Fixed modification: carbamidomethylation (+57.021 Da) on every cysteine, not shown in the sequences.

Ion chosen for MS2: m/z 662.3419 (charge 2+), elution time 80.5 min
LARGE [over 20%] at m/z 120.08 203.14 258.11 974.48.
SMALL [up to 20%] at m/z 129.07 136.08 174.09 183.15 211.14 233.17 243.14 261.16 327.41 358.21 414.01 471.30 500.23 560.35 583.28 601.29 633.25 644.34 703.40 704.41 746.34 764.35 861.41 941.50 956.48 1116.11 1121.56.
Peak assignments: 120.08 is imm. F, 129.07 is b2, 136.08 is imm. Y, 183.15 is int(PL-CO), 203.14 is y2, 211.14 is int(PL), 233.17 is int(LF-CO), 243.14 is int(EI), 258.11 is b3, 261.16 is int(LF), 358.21 is int(PLF), 471.30 is int(PLFL), 500.23 is b5, 560.35 is y5, 583.28 is b6-H2O, 601.29 is b6, 746.34 is b7-H2O, 764.35 is b7, 861.41 is b8, 956.48 is b9-H2O, 974.48 is b9, 1121.56 is b10
Potential peptides:
1. AGEIETYPLFLA (99%)
PTMs: none
Elemental formula: C63H94N12O19
Calculated monoisotopic mass: 1322.6758 Da
Precursor mass error: -5.0 ppm
Explained intensity: 88%
Cleavages seen: 8 of 11
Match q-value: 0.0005
Specificity: one end was not made by the enzyme
Order not fixed by the main ion series: A1-G2, I4-E5, L11-A12

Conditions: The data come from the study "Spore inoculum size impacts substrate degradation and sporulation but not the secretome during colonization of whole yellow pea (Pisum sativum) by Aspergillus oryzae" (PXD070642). Organisms in this study: Lathyrus oleraceus and Aspergillus oryzae RIB40. Sample conditions: material: aqueous extract of colonized pea; time: 7 days; medium: whole yellow pea (solid-state fermentation). Proteins were cut into peptides with trypsin. Data acquired on Orbitrap Exploris 480.